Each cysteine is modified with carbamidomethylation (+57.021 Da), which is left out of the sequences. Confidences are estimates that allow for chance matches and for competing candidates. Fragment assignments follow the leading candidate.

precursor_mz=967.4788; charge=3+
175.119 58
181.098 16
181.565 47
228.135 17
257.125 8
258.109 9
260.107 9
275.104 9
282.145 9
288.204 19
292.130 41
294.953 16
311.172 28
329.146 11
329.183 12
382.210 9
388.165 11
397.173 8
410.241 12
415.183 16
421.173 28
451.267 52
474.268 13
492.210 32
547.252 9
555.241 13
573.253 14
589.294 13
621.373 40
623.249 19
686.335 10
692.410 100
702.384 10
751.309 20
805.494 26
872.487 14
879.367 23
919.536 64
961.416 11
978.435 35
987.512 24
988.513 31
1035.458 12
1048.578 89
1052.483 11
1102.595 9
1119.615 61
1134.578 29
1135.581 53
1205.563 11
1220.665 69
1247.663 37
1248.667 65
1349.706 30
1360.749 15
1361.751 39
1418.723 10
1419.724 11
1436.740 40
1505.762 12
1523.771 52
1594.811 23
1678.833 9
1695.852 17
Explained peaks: y(1) 175.119, y(2) 288.204, y(3) 451.267, y(4) 621.373, y(5) 692.410, y(6) 805.494, y(7) 919.536, y(8) 1048.578, y(9) 1119.615, y(10) 1220.665, y(11) 1349.706, y(12) 1436.740, y(13) 1523.771, y(14) 1594.811, y(15) 1695.852, b(2) 292.130, b(3) 421.173, b(4) 492.210, b(5) 623.249, b(6) 751.309, b(7) 879.367, b(8) 978.435, b(9) 1035.458, b(10) 1205.563, y(9)-NH3 1102.595, y(12)-H2O 1418.723, y(12)-NH3 1419.724, y(13)-H2O 1505.762, y(15)-NH3 1678.833, b(2)-NH3 275.104, b(8)-NH3 961.416, internal QV 228.135, internal QQ 257.125, internal QE 258.109, internal MQ 260.107, internal GK(ac)T-H2O 311.172, internal QEA 329.146, internal GK(ac)T 329.183, internal MQQ 388.165
Proposed peptides:
1. YQEAMQQVGK(ac)TASSETAENIAK(ac)YIR (confidence 90%)
Modifications: acetylation on K10 and acetylation on K22 | Molecular formula: C124H198N34O44S | Monoisotopic mass: 2899.4022 Da | Precursor mass error: +4.3 ppm | Share of listed intensity explained: 68% | Bonds covered: 23 of 24 | Species: Saccharomyces cerevisiae | Observed mass: 2899.415 Da

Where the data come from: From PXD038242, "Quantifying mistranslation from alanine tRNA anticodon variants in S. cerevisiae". Sample: Saccharomyces cerevisiae. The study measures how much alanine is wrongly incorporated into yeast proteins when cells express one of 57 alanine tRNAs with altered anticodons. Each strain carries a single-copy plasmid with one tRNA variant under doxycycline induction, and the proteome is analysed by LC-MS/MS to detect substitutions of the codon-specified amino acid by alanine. Sample conditions: material: cells; medium: medium lacking leucine and uracil. Peptides were generated by digestion with trypsin. Tandem mass spectra were obtained on Orbitrap Eclipse by means of HCD fragmentation.